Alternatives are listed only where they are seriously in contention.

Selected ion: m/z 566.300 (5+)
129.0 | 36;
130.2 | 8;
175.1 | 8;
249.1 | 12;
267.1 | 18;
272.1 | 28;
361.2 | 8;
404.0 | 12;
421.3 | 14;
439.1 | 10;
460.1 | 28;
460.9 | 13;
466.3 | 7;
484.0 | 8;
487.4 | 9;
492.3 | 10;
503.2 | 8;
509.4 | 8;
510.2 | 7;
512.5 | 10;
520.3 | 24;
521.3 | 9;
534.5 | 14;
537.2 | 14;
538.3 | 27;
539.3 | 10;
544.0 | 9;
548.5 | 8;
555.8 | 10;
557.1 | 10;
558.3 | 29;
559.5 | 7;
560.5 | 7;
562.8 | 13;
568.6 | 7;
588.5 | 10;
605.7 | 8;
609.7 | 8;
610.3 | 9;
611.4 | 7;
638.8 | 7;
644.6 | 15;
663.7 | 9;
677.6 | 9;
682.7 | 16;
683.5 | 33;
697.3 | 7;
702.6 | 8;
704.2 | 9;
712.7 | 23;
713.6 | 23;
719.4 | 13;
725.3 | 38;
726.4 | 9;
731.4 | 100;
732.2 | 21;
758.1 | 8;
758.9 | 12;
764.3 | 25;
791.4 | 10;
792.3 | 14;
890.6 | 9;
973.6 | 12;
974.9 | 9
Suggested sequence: EHATVVGSDGGHVGTVDHVGKGEIKLTK, 90%
Modified residues: none
Chemical formula: C121H199N37O41
Monoisotopic mass: 2826.4624 Da
Cleavages seen: 9 of 27
Neutral mass: 2826.464 Da
Interpreted peaks: 731.4 -> y(6), 725.3 -> y(22)-H2O+++, 129.0 -> y(1)-H2O, 683.5 -> y(20)+++, 538.3 -> b(5), 520.3 -> b(5)-H2O, 732.2 -> y(6) isotope, 267.1 -> b(2), 421.3 -> b(4)-H2O, 562.8 -> precursor-H2O^5, 973.6 -> y(9), 249.1 -> b(2)-H2O, 439.1 -> b(4), 539.3 -> b(5) isotope, 791.4 -> y(15)++, 521.3 -> b(5)-H2O isotope, 487.4 -> y(9)++, 702.6 -> b(15)++, 361.2 -> y(3)

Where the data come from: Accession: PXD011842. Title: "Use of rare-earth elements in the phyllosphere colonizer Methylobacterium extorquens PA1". Derived from Methylorubrum extorquens PA1. Sample details: strain: PA1; material: bacterial cells; setting: in planta (Arabidopsis thaliana phyllosphere). Digestion protease: trypsin. Run on Orbitrap Fusion, fragmented with HCD. MS2 resolution: low (0.5 m/z tolerance).